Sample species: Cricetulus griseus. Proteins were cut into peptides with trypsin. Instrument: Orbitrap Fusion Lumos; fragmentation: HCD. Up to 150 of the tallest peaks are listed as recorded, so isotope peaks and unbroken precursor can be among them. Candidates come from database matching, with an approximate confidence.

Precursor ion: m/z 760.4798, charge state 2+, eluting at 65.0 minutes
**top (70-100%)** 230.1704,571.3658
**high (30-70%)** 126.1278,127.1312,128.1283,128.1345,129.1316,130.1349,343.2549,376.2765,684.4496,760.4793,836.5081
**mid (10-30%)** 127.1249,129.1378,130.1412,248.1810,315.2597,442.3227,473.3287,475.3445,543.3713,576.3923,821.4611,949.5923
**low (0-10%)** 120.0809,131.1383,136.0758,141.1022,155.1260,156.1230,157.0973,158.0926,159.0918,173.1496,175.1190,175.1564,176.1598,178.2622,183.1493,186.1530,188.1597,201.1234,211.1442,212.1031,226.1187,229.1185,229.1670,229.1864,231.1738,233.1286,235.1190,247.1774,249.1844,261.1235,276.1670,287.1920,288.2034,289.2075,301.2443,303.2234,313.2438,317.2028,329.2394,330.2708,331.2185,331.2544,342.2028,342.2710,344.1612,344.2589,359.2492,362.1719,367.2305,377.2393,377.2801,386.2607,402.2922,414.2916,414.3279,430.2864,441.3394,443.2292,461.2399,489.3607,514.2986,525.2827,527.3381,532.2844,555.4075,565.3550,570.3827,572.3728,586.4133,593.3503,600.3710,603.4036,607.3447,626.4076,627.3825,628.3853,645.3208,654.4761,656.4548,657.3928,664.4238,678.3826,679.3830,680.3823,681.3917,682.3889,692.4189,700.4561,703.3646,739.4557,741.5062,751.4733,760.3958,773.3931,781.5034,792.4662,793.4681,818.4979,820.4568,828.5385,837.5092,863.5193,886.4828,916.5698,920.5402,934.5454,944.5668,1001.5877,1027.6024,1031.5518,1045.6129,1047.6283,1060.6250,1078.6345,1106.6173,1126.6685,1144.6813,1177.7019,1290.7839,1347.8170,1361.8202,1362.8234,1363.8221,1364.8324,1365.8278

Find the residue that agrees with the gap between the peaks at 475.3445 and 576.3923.
Gap: 101.0478 | Match: threonine (T) | Residue mass: 101.0477

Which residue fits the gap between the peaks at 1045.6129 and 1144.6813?
Gap 99.0684: valine (V), residue mass 99.0684.

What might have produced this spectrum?
#1 (tmt)-LVELPYTVK(tmt) (0.99)

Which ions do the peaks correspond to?
126.1278,reporter
127.1249,reporter
127.1312,reporter
128.1283,reporter
128.1345,reporter
129.1316,reporter
129.1378,reporter
130.1349,reporter
130.1412,reporter
131.1383,reporter
136.0758,imm(Y)
183.1493,internal-LP-CO
201.1234,internal-TV
211.1442,internal-LP
229.1185,internal-VE
230.1704,tag ion
231.1738,tag ion 13C
233.1286,internal-PY-CO
261.1235,internal-PY
315.2597,a1
342.2028,internal-VEL
343.2549,b1
344.1612,internal-PYT-H2O
344.2589,b1 13C
359.2492,y1-NH3
362.1719,internal-PYT
376.2765,y1
377.2801,y1 13C
414.3279,a2
442.3227,b2
461.2399,internal-PYTV
475.3445,y2
543.3713,a3
571.3658,b3
572.3728,b3 13C
576.3923,y3
656.4548,a4
684.4496,b4
739.4557,y4
751.4733,prec-H2O++
760.4793,prec++
781.5034,b5
818.4979,y5-H2O
836.5081,y5
837.5092,y5 13C
916.5698,a6
944.5668,b6
949.5923,y6
1027.6024,b7-H2O
1045.6129,b7
1060.6250,y7-H2O
1078.6345,y7
1126.6685,b8-H2O
1144.6813,b8
1177.7019,y8

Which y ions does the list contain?
y1, y2, y3, y4, y5, y6, y7 and y8.

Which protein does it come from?
N(6)-L-threonylcarbamoyladenine synthase (Osgep, A0A9J7J5G8), residues 190 to 198; the same sequence is also encoded elsewhere (other genes: 1).

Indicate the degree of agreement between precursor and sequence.
Calculated m/z 760.4786 implies an error of +1.5 ppm.